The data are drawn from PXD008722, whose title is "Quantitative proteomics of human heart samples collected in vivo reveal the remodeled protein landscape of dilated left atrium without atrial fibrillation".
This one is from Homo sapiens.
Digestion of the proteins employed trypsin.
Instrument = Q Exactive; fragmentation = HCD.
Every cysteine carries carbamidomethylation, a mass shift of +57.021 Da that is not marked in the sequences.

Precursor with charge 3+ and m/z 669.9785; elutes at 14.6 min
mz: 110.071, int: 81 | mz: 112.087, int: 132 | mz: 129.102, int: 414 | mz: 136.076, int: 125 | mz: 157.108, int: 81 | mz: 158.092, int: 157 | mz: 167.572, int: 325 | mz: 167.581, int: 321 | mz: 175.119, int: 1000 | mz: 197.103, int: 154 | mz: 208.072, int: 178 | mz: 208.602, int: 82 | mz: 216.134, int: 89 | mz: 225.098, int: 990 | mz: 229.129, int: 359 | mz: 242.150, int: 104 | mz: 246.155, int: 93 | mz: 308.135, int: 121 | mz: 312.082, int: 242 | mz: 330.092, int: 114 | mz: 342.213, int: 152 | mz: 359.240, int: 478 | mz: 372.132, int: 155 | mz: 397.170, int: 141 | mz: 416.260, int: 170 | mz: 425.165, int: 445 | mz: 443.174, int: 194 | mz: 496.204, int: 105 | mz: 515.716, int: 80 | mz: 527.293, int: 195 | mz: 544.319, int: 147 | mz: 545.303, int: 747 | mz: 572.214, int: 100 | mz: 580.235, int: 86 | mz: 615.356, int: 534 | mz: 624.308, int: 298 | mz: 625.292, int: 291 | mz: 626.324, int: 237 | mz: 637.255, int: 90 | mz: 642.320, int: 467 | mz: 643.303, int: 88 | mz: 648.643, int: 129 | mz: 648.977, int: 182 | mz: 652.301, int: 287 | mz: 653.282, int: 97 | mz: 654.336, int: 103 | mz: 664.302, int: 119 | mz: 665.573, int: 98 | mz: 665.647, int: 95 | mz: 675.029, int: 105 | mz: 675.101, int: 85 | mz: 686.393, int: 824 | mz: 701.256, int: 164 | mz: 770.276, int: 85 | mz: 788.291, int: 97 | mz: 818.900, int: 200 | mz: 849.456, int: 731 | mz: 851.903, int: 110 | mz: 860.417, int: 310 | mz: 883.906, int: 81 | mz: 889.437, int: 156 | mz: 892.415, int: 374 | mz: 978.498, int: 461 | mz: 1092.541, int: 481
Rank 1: SHM[Oxidation]AEESKNEYAAQLQR
Posterior probability: 99%
PTMs: oxidation on M3
Molecular formula: C82H130N26O31S
Precursor error: +1.0 ppm
Share of listed intensity explained: 58%
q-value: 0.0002
Organism: Homo sapiens
Fragment assignments: y1 175.12 | b2 225.10 | y6 686.39 | y7 849.46 | y5 615.36 | y9 1092.54 | y8 978.50 | y15(2+) 892.42 | y15-CH4SO(2+) 860.42 | y14(2+) 818.90 | y4-NH3 527.29 | b4 443.17 | parent-CH4SO(3+)+i 648.98 | y3 416.26 | b6 701.26 | y1-NH3 158.09 | b3 372.13 | a2 197.10 | y4 544.32 | immonium R-NH3 112.09 | parent-CH4SO(3+) 648.64 | immonium Y 136.08 | b3-CH4SO 308.14 | parent-NH3(3+) 664.30 | internal QL 242.15 | y11(2+) 654.34 | b5 572.21 | b7 788.29 | b6-CH4SO 637.26 | internal SK 216.13 | b10(2+) 580.24 | b7-H2O 770.28 | y1-H2O 157.11 | immonium H 110.07 | y15-NH3(2+) 883.91 | b9(2+) 515.72